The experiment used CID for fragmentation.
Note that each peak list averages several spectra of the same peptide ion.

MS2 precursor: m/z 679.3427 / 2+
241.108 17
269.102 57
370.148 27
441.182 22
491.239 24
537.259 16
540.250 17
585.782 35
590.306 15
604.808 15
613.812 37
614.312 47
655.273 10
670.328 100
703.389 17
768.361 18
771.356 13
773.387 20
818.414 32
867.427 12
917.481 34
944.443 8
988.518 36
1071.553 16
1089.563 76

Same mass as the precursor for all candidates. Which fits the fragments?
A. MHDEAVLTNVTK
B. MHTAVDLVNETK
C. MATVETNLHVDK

Answer: B (MHTAVDLVNETK). b and y ions matched: 3 for A, 15 for B and 1 for C.

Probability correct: 0.99
Identified fragments: 241.108 = a2, 269.102 = b2, 370.148 = b3, 441.182 = b4, 491.239 = y4, 540.250 = b5, 590.306 = y5, 604.808 = y11-H2O++, 613.812 = y11++, 614.312 = y11++ isotope, 655.273 = b6, 670.328 = parent-H2O++, 703.389 = y6, 768.361 = b7, 818.414 = y7, 867.427 = b8, 917.481 = y8, 988.518 = y9, 1071.553 = y10-H2O, 1089.563 = y10